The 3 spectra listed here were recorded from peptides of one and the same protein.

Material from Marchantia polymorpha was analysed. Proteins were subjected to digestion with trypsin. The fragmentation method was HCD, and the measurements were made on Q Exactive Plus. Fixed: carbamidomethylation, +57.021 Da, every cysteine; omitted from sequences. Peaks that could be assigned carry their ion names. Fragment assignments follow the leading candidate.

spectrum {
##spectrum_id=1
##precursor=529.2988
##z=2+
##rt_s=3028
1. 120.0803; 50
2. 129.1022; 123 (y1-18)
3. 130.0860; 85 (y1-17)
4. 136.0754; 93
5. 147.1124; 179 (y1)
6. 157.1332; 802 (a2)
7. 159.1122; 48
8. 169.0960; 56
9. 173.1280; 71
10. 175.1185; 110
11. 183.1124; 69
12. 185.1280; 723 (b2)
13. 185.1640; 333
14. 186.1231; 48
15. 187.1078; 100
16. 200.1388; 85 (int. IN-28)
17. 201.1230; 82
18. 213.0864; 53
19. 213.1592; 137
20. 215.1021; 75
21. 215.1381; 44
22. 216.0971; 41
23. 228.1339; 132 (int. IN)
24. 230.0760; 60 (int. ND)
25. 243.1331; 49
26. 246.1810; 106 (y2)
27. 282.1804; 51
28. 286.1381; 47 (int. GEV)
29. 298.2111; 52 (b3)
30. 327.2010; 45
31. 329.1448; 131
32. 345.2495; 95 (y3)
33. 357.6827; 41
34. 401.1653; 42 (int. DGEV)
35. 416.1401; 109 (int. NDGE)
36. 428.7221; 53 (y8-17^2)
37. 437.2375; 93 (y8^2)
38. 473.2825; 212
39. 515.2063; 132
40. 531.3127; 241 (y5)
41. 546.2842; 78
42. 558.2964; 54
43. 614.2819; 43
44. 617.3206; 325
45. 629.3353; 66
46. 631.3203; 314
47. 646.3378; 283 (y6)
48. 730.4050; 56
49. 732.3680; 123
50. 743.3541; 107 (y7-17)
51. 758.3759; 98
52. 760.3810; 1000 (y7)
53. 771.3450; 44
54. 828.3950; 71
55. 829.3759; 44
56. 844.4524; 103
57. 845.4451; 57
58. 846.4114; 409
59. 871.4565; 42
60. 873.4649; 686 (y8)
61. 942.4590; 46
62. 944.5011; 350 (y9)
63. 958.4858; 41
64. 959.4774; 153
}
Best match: LAINDGEVVK (confident, 99%)
Apparently also in the isolation window: VDNIAELER [z=2] - 175.1185 -> y1, 215.1021 -> b2, 329.1448 -> b3, 546.2842 -> y4, 617.3206 -> y5, 730.4050 -> y6, 844.4524 -> y7, 959.4774 -> y8

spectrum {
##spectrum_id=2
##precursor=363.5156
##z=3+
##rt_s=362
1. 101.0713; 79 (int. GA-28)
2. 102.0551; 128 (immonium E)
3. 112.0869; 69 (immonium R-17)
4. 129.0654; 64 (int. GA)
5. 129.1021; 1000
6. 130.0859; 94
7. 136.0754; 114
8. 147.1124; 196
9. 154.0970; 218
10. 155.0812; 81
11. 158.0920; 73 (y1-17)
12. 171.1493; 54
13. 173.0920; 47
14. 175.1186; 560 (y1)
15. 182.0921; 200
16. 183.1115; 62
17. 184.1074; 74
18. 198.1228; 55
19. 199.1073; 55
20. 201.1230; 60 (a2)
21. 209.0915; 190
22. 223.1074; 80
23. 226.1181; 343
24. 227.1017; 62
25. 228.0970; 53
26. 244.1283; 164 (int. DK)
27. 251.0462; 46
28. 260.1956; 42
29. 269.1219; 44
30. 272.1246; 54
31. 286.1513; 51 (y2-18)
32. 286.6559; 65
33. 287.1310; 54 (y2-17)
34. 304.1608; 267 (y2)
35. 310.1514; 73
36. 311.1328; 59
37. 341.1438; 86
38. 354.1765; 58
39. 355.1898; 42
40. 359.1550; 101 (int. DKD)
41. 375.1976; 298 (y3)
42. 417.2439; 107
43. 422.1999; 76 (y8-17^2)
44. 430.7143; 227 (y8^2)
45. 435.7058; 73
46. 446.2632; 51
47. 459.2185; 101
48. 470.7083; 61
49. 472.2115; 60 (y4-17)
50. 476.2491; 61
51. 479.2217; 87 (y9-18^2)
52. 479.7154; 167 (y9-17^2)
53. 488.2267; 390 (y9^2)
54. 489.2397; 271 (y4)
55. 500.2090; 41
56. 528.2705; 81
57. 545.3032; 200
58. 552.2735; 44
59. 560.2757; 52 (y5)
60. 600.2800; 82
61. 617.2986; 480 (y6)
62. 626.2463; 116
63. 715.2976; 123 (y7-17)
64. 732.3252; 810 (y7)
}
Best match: IDKDGANAER (confident, 99%)

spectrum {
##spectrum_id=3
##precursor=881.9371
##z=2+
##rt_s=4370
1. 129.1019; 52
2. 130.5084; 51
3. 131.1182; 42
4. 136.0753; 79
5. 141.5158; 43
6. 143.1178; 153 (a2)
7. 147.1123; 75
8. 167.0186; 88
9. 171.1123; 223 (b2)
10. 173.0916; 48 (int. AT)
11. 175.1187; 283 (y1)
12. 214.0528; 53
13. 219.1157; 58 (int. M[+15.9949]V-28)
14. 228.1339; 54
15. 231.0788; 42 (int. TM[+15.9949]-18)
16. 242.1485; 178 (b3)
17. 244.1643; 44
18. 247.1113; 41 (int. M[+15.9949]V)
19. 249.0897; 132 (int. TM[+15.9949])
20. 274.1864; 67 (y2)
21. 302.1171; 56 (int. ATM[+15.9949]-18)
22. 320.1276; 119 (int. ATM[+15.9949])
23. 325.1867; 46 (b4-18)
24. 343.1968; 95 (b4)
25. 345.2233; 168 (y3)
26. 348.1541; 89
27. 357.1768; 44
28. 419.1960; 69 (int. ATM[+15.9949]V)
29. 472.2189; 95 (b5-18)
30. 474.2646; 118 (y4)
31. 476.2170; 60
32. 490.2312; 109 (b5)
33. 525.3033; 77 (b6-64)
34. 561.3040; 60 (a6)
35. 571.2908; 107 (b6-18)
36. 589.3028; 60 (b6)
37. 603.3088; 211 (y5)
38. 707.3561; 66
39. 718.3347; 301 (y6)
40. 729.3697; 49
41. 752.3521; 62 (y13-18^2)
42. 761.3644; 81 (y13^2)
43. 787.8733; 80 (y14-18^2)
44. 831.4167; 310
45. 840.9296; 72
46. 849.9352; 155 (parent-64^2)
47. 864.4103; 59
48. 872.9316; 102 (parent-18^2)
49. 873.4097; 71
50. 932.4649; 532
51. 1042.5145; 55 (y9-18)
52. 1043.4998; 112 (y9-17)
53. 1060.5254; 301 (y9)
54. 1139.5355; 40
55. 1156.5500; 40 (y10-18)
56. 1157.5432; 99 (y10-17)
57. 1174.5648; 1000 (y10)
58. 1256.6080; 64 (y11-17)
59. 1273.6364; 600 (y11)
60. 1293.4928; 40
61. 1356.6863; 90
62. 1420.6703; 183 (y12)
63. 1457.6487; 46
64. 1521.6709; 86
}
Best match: GIATM[+15.9949]VNQTLDEEAVR (confident, 99%)

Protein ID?
Translation initiation factor IF-2, chloroplastic (AXG93_2189s1110, A0A176WQT9).

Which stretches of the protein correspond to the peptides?
LAINDGEVVK (484-493), GIATMVNQTLDEEAVR (499-514), IDKDGANAER (668-677).

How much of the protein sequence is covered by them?
Covered: 36 of 1081 residues = 3%.